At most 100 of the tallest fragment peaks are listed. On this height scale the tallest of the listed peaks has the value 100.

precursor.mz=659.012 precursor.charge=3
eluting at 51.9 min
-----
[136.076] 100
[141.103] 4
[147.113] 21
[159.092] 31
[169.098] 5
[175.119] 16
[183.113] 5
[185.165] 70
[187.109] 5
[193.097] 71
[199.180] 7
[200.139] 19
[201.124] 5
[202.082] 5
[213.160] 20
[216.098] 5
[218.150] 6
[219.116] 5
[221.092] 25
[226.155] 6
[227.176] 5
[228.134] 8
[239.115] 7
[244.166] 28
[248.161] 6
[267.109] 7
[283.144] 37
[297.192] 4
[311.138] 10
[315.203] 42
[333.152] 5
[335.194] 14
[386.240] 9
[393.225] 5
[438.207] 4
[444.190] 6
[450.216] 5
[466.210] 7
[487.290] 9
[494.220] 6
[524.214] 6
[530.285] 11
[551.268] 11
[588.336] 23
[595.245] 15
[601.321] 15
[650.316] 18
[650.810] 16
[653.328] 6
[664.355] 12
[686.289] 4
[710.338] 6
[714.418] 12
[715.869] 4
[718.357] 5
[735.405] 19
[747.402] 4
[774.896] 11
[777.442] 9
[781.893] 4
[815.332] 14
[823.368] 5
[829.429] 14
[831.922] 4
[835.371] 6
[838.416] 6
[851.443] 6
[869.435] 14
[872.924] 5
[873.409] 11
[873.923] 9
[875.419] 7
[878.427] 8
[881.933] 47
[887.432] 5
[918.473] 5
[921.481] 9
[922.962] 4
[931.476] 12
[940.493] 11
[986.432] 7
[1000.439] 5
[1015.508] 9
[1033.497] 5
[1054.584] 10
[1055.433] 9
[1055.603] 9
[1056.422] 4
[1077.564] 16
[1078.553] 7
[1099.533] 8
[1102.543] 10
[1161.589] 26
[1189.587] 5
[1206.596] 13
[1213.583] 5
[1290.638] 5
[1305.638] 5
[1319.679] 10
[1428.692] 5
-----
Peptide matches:
1) IVSNNQLEHYLLTDSTK (very strong)
Intensity explained: 38%
Precursor neutral mass: 1974.014 Da
What each peak is: Y immonium = 136.08, y(1) = 147.11, y(3)-H2O²⁺ = 159.09, a(2) = 185.17, b(2) = 213.16, y(2) = 248.16, y(3) = 335.19, y(4) = 450.22, y(9)-H2O²⁺ = 530.29, y(5) = 551.27, precursor-NH3³⁺ = 653.33, y(6) = 664.36, y(12)-NH3²⁺ = 715.87, y(7) = 777.44, y(14)-H2O²⁺ = 829.43, y(14)²⁺ = 838.42, y(15)-H2O²⁺ = 872.92, y(15)-NH3²⁺ = 873.41, y(15)²⁺ = 881.93, y(16)-NH3²⁺ = 922.96, y(16)²⁺ = 931.48, y(8) = 940.49, y(9) = 1077.56, y(10)-NH3 = 1189.59, y(10) = 1206.60, y(11) = 1319.68

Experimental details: The sample material stems from Maribacter sp. MAR_2009_72. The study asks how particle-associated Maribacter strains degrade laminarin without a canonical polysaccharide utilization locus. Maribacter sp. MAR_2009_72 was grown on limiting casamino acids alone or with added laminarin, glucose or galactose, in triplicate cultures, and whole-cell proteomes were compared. Experimental condition: strain: MAR_2009_72 (DSM 29384); material: cells; medium: HaHa_100V with 0.3 g/L casamino acids; treatment: galactose; dose: 2 g/L; time: harvest at OD600 0.25. Digestion protease: trypsin. Spectra from Q Exactive HF, fragmentation method HCD.